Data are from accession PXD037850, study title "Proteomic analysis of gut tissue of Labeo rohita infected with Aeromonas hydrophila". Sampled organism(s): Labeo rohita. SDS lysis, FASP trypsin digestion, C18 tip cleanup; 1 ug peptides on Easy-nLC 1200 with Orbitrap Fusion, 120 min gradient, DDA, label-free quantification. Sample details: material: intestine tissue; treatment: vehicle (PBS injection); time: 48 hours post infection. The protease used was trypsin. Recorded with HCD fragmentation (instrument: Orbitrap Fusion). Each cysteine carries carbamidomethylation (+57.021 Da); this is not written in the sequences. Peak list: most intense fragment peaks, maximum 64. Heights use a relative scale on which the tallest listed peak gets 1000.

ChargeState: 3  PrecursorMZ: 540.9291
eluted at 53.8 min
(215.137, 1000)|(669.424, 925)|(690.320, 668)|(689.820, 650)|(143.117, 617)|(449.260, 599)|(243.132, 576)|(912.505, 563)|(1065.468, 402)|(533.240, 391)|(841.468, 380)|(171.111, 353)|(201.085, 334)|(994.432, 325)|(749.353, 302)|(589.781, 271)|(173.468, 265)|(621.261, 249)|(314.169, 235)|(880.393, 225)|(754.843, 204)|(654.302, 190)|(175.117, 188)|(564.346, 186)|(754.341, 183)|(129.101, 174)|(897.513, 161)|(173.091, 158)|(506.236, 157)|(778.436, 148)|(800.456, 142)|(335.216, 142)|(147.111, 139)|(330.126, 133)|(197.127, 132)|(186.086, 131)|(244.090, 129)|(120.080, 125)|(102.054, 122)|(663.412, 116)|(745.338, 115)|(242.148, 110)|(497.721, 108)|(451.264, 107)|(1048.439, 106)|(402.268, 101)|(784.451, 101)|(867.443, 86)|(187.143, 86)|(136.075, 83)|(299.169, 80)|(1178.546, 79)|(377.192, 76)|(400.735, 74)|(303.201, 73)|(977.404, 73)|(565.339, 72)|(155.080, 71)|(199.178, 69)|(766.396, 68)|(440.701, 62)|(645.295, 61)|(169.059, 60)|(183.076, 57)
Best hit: LEAEIANMKDEMAR
Probability correct: 0.99
Modified residues: none
Molecular formula: C66H113N19O24S2
Theoretical neutral mass: 1619.7647 Da
Bond coverage: 12 of 13
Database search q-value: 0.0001
Peak assignments:
* 215.14 = a2
* 690.32 = y12(2+) M+1
* 689.82 = y12(2+)
* 243.13 = b2
* 1065.47 = y9
* 533.24 = y9(2+)
* 201.09 = int EA
* 994.43 = y8
* 749.35 = y6
* 589.78 = y10(2+)
* 621.26 = y5
* 314.17 = b3
* 880.39 = y7
* 754.84 = y13(2+) M+1
* 654.30 = y11(2+)
* 175.12 = y1
* 754.34 = y13(2+)
* 173.09 = int EA-CO
* 506.24 = y4
* 330.13 = int EAE
* 186.09 = int AN
* 102.05 = E immonium
* 745.34 = y13-H2O(2+)
* 497.72 = y8(2+)
* 1048.44 = y9-NH3
* 1178.55 = y10
* 377.19 = y3
* 977.40 = y8-NH3
* 440.70 = y7(2+)
* 645.30 = y11-H2O(2+)
* 183.08 = int EA-H2O
Apparently also in the isolation window: GLAGDPGIVGVK/2 at m/z 541.81, with y1 147.11, b2 171.11, b3 242.15, b4 299.17, y3 303.20, y4 402.27, y7 669.42, y8 784.45, y9 841.47, y10 912.51